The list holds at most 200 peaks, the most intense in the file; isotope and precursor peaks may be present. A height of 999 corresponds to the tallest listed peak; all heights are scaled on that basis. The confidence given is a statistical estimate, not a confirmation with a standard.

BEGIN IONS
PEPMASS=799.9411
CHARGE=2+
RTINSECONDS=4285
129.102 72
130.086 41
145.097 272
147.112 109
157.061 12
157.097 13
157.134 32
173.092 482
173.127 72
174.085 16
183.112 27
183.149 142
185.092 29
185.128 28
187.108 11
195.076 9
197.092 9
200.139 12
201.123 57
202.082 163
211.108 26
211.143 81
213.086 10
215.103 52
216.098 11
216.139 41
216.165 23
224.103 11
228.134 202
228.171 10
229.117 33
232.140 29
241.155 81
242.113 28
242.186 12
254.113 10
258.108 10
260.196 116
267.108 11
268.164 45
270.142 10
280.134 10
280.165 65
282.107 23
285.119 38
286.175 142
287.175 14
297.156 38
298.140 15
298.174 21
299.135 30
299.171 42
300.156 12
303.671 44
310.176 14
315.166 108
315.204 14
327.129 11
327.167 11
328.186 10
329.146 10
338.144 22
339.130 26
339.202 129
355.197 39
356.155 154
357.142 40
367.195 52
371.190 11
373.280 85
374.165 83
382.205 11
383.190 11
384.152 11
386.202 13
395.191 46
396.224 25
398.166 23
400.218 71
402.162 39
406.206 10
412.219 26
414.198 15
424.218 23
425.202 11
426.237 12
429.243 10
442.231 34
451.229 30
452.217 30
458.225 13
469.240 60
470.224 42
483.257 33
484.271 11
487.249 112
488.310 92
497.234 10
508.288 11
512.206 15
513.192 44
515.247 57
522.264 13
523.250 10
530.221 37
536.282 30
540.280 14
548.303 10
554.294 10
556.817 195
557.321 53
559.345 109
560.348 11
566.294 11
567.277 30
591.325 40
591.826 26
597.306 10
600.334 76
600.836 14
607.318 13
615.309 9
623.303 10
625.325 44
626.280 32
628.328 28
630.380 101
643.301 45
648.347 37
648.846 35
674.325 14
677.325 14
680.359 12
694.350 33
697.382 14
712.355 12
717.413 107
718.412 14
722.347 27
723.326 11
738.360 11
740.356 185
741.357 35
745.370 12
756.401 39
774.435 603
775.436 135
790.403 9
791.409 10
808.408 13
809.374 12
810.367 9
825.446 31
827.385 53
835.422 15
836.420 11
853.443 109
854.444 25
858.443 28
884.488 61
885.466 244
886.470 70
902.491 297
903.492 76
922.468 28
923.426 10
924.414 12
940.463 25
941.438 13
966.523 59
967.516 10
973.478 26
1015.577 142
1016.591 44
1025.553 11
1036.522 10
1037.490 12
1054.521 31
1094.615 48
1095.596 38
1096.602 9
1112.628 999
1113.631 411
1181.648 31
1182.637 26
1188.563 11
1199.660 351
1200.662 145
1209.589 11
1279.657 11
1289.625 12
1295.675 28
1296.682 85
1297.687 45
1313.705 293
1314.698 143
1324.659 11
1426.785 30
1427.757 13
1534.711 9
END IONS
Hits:
1. TAINSPIQGSAADILK (very high, 99%)
Modified residues: none
Molecular formula: C69H119N19O24
Mass error: +0.1 ppm
Cleavages seen: 14 of 15
Observed mass: 1597.868 Da
Residues the ladder does not order: T1-A2
What each peak is: y1-H2O+ 129.102; y1-NH3+ 130.086; a2+ 145.097; y1+ 147.112; int SP-CO 157.097; int AI-CO 157.134; b2+ 173.092; int NS-CO 174.085; int PI-CO 183.149; int SP 185.092; int AI 185.128; int IN-CO 200.139; int DI-CO 201.123; int NS 202.082; int PI 211.143; int GSA 216.098; int IN 228.134; int DI 229.117; y2-H2O+ 242.186; int AAD 258.108; y2+ 260.196; b3-H2O+ 268.164; int SPI-H2O 280.165; b3+ 286.175; int INS-H2O 297.156; int SPI 298.174; int NSP 299.135; int AIN 299.171; int ADI 300.156; int INS 315.166; int PIQ 339.202; int AADI 371.190; y3+ 373.280; b4-H2O+ 382.205; b4-NH3+ 383.190; int AINS 386.202; int PIQG 396.224; b4+ 400.218; int INSP 412.219; b5-H2O+ 469.240; b5-NH3+ 470.224; int PIQGS 483.257; b5+ 487.249; y4+ 488.310; y10++ 508.288; y11-NH3++ 548.303; int PIQGSA 554.294; y11++ 556.817; y11++ isotope 557.321; y5+ 559.345; y5+ isotope 560.348; b6-H2O+ 566.294; b6-NH3+ 567.277; y12-H2O++ 591.325; y12-H2O++ isotope 591.826; y12++ 600.334; y12++ isotope 600.836; y6+ 630.380; y13-H2O++ 648.347; y13-H2O++ isotope 648.846; b7-NH3+ 680.359; b7+ 697.382; y7+ 717.413; y7+ isotope 718.412; y8+ 774.435; y8+ isotope 775.436; b8+ 825.446; y9-H2O+ 884.488; y9-NH3+ 885.466; y9-NH3+ isotope 886.470; y9+ 902.491; y9+ isotope 903.492; y10+ 1015.577; y11-H2O+ 1094.615; y11-NH3+ 1095.596; y11-NH3+ isotope 1096.602; y11+ 1112.628; y11+ isotope 1113.631; y12-H2O+ 1181.648; y12-NH3+ 1182.637; y12+ 1199.660; y12+ isotope 1200.662; y13-NH3+ 1296.682; y13-NH3+ isotope 1297.687; y13+ 1313.705; y13+ isotope 1314.698; y14+ 1426.785

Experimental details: Species of origin: Streptococcus mutans serotype C. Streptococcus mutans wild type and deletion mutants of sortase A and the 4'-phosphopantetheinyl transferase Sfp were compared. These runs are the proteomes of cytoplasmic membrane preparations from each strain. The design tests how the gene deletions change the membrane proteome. Sample details: material: cytoplasmic membrane; medium: Terleckyj defined medium; genotype: wild type. Protease for the digest: trypsin. Mass spectrometer used: Q Exactive HF.